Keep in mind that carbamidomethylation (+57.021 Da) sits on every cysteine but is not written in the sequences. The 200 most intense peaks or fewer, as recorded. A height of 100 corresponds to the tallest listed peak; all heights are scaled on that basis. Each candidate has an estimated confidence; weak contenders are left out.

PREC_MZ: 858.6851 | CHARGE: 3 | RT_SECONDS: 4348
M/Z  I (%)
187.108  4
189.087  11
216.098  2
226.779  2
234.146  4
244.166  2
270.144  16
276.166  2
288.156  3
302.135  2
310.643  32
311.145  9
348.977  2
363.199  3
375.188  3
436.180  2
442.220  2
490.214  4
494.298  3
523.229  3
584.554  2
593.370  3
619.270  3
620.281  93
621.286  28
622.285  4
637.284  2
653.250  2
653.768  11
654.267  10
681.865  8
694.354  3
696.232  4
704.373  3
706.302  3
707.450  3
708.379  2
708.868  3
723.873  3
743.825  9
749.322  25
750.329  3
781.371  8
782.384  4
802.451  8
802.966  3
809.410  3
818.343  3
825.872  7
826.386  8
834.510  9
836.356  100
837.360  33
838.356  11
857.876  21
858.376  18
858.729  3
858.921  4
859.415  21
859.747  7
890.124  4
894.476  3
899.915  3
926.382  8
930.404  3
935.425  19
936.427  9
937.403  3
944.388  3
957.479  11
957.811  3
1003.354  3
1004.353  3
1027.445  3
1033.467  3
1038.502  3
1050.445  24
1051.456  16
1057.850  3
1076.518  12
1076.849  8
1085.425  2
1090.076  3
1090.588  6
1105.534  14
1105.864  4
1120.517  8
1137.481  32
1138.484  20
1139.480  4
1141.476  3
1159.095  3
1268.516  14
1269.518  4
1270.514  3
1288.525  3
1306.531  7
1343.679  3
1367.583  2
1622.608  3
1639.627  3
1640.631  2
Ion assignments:
- 276.166: y2 +TR
- 363.199: y3 +S
- 523.229: y4 +C
- 620.281: y5 +P
- 310.643: y5^2
- 749.322: y6 +E
- 836.356: y7 +S
- 935.425: y8 +V
- 1050.445: y9 +D
- 1137.481: y10 +S
- 1268.516: y11 +M
- 189.087: b2 +TS
- 288.156: b3 +V
- 375.188: b4 +S
- 490.214: b5 +D
- 637.284: b6 +F
- 944.388: b9 +SGY
- 1306.531: b12 +TNM(+15.99)
- 1639.627: b15 +MSD
- 302.135: y5-NH3^2
- 818.343: y7-H2O
- 270.144: b3-H2O
- 619.270: b6-H2O
- 706.302: b7-H2O
- 926.382: b9-H2O
- 1027.445: b10-H2O
- 1141.476: b11-H2O
- 1288.525: b12-H2O
- 1622.608: b15-NH3
- 187.108: internal SV
- 216.098: internal TN
- 436.180: internal GYTN
- 311.145: y5^2 isotope
- 621.286: y5 isotope
- 622.285: y5 2nd isotope
- 750.329: y6 isotope
- 837.360: y7 isotope
- 838.356: y7 2nd isotope
- 936.427: y8 isotope
- 1051.456: y9 isotope
- 1138.484: y10 isotope
- 1139.480: y10 2nd isotope
- 1269.518: y11 isotope
- 1270.514: y11 2nd isotope
- 1640.631: b15 isotope
Putative peptide: TSVSDFSGYTNM(+15.99)MSDVSEPCSTR (confidence 99%)
Formula: C103H160N28O43S3; Calculated monoisotopic mass: 2573.0356 Da; Precursor error: -0.8 ppm; Bond coverage: 16 of 22; Source protein: Zinc finger protein 281 (ZNF281, Q9Y2X9); Location: 863-885; Protein's organism: Homo sapiens

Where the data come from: Species: Homo sapiens. Experimental condition: strain: U2OS; extract: His10-SUMO-2 conjugate purification (denaturing). Enzyme: trypsin. Tandem mass spectra were obtained by HCD.